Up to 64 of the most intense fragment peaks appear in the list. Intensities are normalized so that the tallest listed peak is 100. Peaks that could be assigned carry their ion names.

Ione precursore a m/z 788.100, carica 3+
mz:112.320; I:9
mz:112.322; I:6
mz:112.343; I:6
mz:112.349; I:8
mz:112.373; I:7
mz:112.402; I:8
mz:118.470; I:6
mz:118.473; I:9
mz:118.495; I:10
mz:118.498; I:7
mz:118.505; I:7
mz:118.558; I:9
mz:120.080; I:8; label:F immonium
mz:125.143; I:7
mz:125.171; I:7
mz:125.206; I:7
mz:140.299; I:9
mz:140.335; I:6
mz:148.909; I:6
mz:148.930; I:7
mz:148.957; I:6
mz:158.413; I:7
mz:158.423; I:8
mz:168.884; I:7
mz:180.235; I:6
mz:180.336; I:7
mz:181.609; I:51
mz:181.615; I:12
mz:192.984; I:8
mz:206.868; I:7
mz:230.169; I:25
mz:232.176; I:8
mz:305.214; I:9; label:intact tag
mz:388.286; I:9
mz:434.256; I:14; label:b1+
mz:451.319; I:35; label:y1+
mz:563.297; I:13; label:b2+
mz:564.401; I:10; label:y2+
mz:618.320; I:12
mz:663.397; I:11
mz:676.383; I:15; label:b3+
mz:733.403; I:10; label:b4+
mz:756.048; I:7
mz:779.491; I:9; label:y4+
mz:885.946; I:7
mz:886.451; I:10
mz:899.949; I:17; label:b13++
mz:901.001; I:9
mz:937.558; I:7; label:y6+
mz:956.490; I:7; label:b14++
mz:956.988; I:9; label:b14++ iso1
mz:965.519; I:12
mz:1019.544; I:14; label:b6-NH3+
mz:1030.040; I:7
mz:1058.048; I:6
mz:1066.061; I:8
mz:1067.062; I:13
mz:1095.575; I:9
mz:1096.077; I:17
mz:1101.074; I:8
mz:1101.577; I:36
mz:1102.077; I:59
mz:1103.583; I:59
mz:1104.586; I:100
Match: [+304.2071]-EELGFRPEYSASQLK[+304.2071]
Conf.: confident, 99%
Close rivals: n/a
Modifications: a TMTpro tag on the N-terminus and a TMTpro tag on K15; Chemical formula: C94[13C]14H170N22[15N]4O32; Monoisotopic mass: 2361.2826 Da; Explained intensity: 20%; Backbone bonds with an ion: 8 of 14; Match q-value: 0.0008; Precursor neutral mass: 2361.278 Da; Order not shown by the fragments: F5-Y9, S10-A11, S12-Q13

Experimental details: Sample origin: Homo sapiens. Recorded for this sample: material: Merkel cell carcinoma cells. Digested with trypsin. Precursors were fragmented using HCD; instrument: Orbitrap Eclipse.